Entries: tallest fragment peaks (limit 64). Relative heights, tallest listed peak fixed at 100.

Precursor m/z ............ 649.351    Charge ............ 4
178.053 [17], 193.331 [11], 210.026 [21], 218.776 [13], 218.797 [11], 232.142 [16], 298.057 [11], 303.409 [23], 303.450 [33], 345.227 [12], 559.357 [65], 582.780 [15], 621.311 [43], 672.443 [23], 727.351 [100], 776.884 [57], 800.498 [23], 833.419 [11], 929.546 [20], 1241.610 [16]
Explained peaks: 232.142 -> y2 +GR, 345.227 -> y3 +L, 559.357 -> y5 +TL, 672.443 -> y6 +L, 800.498 -> y7 +Q, 929.546 -> y8 +E, 1241.610 -> b11, 621.311 -> b11^2+, 727.351 -> b13^2+ +PD, 776.884 -> b14^2+ +V, 833.419 -> b15^2+ +L
Interpretation: SATRKPDQLEDPDVLEQLTLLGR
Probability: 0.90
Mods: none
Molecular formula: C111H188N32O39
Calculated mass: 2593.3711 Da
Explained intensity: 71%
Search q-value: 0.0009
Species: Drosophila virilis
Order not fixed by the main ion series: S1-D11, P12-D13, T19-L20, G22-R23

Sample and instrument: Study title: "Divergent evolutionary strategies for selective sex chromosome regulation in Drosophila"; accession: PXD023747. Species of origin: Drosophila virilis. Sample conditions: treatment: FLAG-only control pull-down; extract: anti-FLAG affinity purification, on-bead tryptic digest. The proteins underwent trypsin digestion. Spectra from Q Exactive HF, fragmentation method HCD.